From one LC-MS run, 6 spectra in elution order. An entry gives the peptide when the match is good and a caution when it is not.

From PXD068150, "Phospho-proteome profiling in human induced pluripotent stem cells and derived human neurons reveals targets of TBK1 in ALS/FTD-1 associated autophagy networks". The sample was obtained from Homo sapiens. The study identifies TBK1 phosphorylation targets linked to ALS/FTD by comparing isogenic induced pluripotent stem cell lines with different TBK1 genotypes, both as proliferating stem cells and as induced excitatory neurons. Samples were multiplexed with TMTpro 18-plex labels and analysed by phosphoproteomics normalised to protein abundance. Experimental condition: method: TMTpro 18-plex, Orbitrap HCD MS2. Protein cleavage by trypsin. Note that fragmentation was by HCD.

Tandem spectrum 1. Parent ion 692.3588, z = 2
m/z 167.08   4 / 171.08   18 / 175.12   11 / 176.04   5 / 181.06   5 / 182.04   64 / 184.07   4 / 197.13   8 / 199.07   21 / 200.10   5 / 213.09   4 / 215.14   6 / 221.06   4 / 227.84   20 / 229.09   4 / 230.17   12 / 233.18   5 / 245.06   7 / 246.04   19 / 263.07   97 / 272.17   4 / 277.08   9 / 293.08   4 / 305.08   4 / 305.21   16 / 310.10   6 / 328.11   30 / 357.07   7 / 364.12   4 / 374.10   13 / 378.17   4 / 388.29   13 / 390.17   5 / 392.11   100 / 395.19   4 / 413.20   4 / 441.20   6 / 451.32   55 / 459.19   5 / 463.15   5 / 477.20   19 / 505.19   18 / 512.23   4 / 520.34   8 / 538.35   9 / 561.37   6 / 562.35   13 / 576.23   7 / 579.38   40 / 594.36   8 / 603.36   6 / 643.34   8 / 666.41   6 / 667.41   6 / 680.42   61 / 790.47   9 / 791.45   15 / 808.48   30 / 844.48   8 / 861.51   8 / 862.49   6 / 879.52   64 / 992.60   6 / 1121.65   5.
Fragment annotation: {"y1": 451.32, "y2": 579.38, "y3": 680.42, "y4": 808.48, "y5": 879.52, "y6": 992.60, "y7": 1121.65, "b2": 263.07, "b3": 392.11, "b4": 505.19, "b5": 576.23, "y2-H2O": 561.37, "y2-NH3": 562.35, "y4-H2O": 790.47, "y4-NH3": 791.45, "y5-H2O": 861.51, "y5-NH3": 862.49, "b2-CH4SO": 199.07, "b2-H2O": 245.06, "b3-CH4SO": 328.11, "b3-H2O": 374.10, "b4-CH4SO": 441.20, "b5-CH4SO": 512.23, "a3": 364.12, "a4": 477.20, "int. AQ": 200.10, "int. M(ox)E": 277.08, "int. M(ox)EI": 390.17, "cleaved tag": 305.21}
Interpretation: DM(ox)EIAQTQK(tmtpro) (confident)
Explained intensity: 68%; Protein match: Microtubule-associated protein 4 (MAP4, P27816)

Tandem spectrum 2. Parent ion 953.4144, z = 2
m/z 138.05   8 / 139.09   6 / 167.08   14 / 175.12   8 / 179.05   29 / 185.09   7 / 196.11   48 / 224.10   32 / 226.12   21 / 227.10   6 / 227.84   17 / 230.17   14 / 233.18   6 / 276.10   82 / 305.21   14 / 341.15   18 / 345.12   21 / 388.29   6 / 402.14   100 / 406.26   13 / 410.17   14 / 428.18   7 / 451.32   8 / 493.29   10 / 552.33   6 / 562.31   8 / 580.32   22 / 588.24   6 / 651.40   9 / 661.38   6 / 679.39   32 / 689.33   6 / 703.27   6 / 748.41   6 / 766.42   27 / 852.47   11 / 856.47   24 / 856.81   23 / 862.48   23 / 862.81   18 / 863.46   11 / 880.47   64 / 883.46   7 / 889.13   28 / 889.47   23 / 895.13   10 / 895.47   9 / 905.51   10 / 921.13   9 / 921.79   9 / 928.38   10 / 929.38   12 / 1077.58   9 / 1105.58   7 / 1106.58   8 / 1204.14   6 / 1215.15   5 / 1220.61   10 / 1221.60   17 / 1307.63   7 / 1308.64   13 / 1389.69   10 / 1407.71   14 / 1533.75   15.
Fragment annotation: {"y1": 179.05, "y2": 276.10, "b1": 406.26, "b2": 493.29, "b3": 580.32, "b4": 679.39, "b5": 766.42, "b6": 880.47, "b8": 1105.58, "b9": 1220.61, "b10": 1307.63, "y3-H3PO4": 345.12, "y4-H3PO4": 402.14, "y6-H3PO4": 588.24, "y7-H3PO4": 703.27, "y9-H3PO4": 928.38, "b3-H2O": 562.31, "b4-H2O": 661.38, "b5-H2O": 748.41, "b11-NH3": 1389.69, "a3": 552.33, "a4": 651.40, "a6": 852.47, "a8": 1077.58, "int. PQ": 226.12, "int. PQD": 341.15, "int. PQDS": 428.18, "cleaved tag": 305.21, "y9-H3PO4 isotope": 929.38, "b8 isotope": 1106.58}
Interpretation: (tmtpro)-TSSVSNPQDSVGS(ph)PC(cam) (confident)
Explained intensity: 55%; Protein match: Paxillin (PXN, P49023)

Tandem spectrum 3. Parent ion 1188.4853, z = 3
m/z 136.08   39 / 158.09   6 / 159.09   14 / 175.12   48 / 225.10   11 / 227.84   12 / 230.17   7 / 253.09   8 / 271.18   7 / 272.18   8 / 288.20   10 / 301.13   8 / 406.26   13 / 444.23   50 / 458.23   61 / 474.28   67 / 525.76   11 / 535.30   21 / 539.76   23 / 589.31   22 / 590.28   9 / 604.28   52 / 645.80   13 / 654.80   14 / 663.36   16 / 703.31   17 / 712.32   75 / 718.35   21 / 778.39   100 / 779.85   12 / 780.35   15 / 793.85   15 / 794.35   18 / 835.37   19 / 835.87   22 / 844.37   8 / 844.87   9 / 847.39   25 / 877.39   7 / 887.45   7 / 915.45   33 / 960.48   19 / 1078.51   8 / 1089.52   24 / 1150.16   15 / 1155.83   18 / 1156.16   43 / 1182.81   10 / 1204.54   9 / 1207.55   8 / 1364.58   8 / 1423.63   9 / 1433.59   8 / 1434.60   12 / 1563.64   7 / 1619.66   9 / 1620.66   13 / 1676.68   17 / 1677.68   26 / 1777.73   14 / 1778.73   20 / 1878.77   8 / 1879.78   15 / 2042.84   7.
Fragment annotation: {"y1": 175.12, "y2": 288.20, "y3": 474.28, "y4": 589.31, "y5": 718.35, "y6": 847.39, "y7": 960.48, "y8": 1089.52, "y9": 1204.54, "y10": 1364.58, "b1": 406.26, "b2": 535.30, "b3": 663.36, "b4": 778.39, "b5": 915.45, "b5++": 458.23, "b6": 1078.51, "b6++": 539.76, "b7": 1207.55, "b7++": 604.28, "b8++": 654.80, "b9": 1423.63, "b9++": 712.32, "b10++": 793.85, "b11++": 844.37, "y1-NH3": 158.09, "y2-NH3": 271.18, "y11-H3PO4": 1433.59, "y13-H3PO4": 1619.66, "y14-H3PO4": 1676.68, "y15-H3PO4": 1777.73, "y16-H3PO4": 1878.77, "b8-H2O++": 645.80, "b9-H2O++": 703.31, "b11-H2O++": 835.37, "a5": 887.45, "int. DH-CO": 225.10, "int. DH": 253.09, "int. HY": 301.13, "imm. Y": 136.08, "imm. W": 159.09, "b10++ isotope": 794.35, "b11-H2O++ isotope": 835.87, "b11++ isotope": 844.87, "y11-H3PO4 isotope": 1434.60, "y13-H3PO4 isotope": 1620.66, "y14-H3PO4 isotope": 1677.68, "y15-H3PO4 isotope": 1778.73, "y16-H3PO4 isotope": 1879.78}
Interpretation: (tmtpro)-TEQDHYETDYTTGGES(ph)C(cam)DELEEDWIR with an M+1 precursor (confident)
Explained intensity: 82%; Protein match: Occludin (OCLN, Q16625)

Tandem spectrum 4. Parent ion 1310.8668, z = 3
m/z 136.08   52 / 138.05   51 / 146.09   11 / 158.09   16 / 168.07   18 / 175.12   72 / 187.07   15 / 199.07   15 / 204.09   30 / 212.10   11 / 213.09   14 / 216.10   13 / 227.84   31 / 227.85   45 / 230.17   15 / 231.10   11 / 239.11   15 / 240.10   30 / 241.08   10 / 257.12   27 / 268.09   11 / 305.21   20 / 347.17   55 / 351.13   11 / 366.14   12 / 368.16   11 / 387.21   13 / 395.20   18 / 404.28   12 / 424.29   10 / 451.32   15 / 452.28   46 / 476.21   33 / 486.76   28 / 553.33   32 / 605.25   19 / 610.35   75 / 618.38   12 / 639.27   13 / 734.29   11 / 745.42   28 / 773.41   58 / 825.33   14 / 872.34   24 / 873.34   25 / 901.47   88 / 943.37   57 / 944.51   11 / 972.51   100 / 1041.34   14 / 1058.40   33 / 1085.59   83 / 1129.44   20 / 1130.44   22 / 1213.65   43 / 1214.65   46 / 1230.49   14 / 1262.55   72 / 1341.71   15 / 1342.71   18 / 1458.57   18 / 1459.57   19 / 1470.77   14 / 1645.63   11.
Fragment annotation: {"y1": 175.12, "y3": 347.17, "y4": 476.21, "y5": 605.25, "y6": 734.29, "b1": 452.28, "b2": 553.33, "b3": 610.35, "b4": 773.41, "b5": 901.47, "b6": 972.51, "b7": 1085.59, "b8": 1213.65, "b9": 1341.71, "y1-NH3": 158.09, "y9-H3PO4": 1041.34, "a1": 424.29, "a4": 745.42, "a6": 944.51, "int. EG": 187.07, "int. ET-H2O": 213.09, "int. QS": 216.10, "int. ET": 231.10, "int. QQ": 257.12, "imm. Y": 136.08, "cleaved tag": 305.21, "b8 isotope": 1214.65, "b9 isotope": 1342.71}
Interpretation: (tmtpro)-FTGYQAIQQQSSSETEGEGGNTADAS(ph)S(ph)EEEGDR with an M+1 precursor (possible)

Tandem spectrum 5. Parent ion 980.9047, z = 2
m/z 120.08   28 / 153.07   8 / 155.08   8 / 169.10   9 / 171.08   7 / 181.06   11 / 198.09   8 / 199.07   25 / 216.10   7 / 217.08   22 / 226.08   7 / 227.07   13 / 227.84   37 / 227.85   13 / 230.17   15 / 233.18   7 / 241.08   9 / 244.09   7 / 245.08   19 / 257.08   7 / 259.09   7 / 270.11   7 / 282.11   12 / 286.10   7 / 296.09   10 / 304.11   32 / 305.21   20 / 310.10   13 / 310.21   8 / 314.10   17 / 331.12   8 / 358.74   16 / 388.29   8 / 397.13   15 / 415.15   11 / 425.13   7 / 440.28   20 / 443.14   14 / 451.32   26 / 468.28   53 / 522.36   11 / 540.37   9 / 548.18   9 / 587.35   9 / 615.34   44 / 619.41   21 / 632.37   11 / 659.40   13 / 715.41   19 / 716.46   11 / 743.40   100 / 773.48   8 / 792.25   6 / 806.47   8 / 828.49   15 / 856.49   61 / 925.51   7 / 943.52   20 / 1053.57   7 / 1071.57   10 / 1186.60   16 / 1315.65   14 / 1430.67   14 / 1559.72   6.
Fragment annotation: {"b1": 468.28, "b2": 615.34, "b3": 743.40, "b4": 856.49, "b5": 943.52, "b6": 1071.57, "b7": 1186.60, "b8": 1315.65, "b9": 1430.67, "b10": 1559.72, "y2-H3PO4": 217.08, "y3-H3PO4": 304.11, "y5-H3PO4": 548.18, "y7-H3PO4": 792.25, "b5-H2O": 925.51, "b6-H2O": 1053.57, "a1": 440.28, "a2": 587.35, "a3": 715.41, "a4": 828.49, "int. SQ-H2O": 198.09, "int. SQ": 216.10, "int. DE-H2O": 227.07, "int. QD": 244.09, "int. DE": 245.08, "int. SQD": 331.12, "imm. F": 120.08, "cleaved tag": 305.21}
Interpretation: (tmtpro)-YFQISQDEDESES(ph) (probable) / (tmtpro)-YFQISQDEDES(ph)ES (unlikely)
Explained intensity: 58%; Protein match: Ribosomal protein eL22-like (RPL22L1, Q6P5R6)

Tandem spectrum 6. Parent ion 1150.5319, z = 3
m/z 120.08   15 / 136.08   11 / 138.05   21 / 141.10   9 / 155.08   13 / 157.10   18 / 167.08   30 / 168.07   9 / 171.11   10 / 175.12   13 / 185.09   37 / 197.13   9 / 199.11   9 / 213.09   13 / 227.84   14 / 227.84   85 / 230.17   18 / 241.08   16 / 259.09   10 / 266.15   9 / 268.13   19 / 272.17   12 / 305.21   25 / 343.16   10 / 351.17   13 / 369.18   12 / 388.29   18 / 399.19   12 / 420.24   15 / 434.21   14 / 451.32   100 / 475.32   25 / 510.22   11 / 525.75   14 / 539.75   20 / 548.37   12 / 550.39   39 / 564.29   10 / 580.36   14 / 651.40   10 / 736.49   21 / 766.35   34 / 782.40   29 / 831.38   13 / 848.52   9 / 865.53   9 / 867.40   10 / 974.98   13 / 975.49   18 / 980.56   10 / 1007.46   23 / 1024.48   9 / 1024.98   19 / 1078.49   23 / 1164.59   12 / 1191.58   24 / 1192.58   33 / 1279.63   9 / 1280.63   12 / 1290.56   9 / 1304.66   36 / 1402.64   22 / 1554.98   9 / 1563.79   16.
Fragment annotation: {"y1": 451.32, "y2": 550.39, "y4": 736.49, "y5": 865.53, "y6": 980.56, "b1": 420.24, "b3": 564.29, "b5": 766.35, "b6": 867.40, "b11": 1402.64, "y8-H3PO4": 1164.59, "y9-H3PO4": 1279.63, "y16-H3PO4++": 974.98, "b8-H3PO4": 1007.46, "b9-H3PO4": 1078.49, "b10-H3PO4": 1191.58, "b11-H3PO4": 1304.66, "int. PSVD": 399.19, "cleaved tag": 305.21, "y16-H3PO4++ isotope": 975.49, "b10-H3PO4 isotope": 1192.58, "y9-H3PO4 isotope": 1280.63}
Interpretation: (tmtpro)-DSGSDTAS(ph)AIIPSTTPSVDS(ph)DDESVVK(tmtpro) with an M+1 precursor (likely) / (tmtpro)-DSGSDTAS(ph)AIIPSTT(ph)PSVDSDDESVVK(tmtpro) with an M+1 precursor (unlikely)
Protein match: Rab11 family-interacting protein 1 (RAB11FIP1, Q6WKZ4)